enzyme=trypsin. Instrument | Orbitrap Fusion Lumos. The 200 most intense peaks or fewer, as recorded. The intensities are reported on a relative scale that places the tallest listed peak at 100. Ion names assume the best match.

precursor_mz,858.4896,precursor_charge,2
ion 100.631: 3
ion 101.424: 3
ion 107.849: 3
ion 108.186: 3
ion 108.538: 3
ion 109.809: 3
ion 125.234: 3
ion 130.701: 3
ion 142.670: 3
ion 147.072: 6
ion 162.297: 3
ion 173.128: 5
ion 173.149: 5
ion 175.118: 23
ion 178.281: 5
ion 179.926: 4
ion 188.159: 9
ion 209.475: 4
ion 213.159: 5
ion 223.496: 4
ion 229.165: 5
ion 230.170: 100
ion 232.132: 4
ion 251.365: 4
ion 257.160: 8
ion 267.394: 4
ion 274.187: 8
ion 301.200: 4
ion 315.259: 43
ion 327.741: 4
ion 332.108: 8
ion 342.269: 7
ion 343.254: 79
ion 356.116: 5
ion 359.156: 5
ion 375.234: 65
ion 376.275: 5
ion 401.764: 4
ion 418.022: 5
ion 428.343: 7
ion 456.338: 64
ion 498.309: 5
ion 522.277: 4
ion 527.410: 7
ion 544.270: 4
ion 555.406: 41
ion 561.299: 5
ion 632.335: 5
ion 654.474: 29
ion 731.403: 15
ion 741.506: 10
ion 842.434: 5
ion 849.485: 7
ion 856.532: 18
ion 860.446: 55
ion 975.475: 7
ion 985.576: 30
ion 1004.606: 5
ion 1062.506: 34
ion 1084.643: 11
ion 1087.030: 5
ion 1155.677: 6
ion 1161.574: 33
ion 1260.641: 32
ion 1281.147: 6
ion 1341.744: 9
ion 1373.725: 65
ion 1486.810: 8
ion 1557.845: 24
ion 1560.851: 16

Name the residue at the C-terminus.
R = arginine.

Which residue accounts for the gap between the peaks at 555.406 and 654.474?
The residue matching the gap of 99.068 is valine (V), residue mass 99.068.

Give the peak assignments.
175.118  y1 +R
274.187  y2 +V
375.234  y3 +T
561.299  y5 +AD
632.335  y6 +A
731.403  y7 +V
860.446  y8 +E
975.475  y9 +D
1062.506  y10 +S
1161.574  y11 +V
1260.641  y12 +V
1373.725  y13 +I
343.254  b1 +[TMT6plex]-I
456.338  b2 +I
555.406  b3 +V
654.474  b4 +V
741.506  b5 +S
856.532  b6 +D
985.576  b7 +E
1084.643  b8 +V
1155.677  b9 +A
1341.744  b11 +AD
257.160  y2-NH3
544.270  y5-NH3
842.434  y8-H2O
315.259  a1
428.343  a2
527.410  a3
849.485  precursor-H2O^2+
213.159  int. IV
332.108  int. SDE
359.156  int. AADT
230.170  cleaved tag

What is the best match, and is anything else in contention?
[TMT6plex]-IIVVSDEVAADTVR (confidence 99%)

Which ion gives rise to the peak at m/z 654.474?
Peak m/z 654.474 -> b4: the first 4 residues (IIVV), charge 1+.

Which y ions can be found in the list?
y1, y2, y3, y5, y6, y7, y8, y9, y10, y11, y12 and y13.

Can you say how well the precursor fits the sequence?
With a calculated m/z of 858.4907, the error comes to -1.3 ppm.

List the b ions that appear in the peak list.
b1, b2, b3, b4, b5, b6, b7, b8, b9 and b11.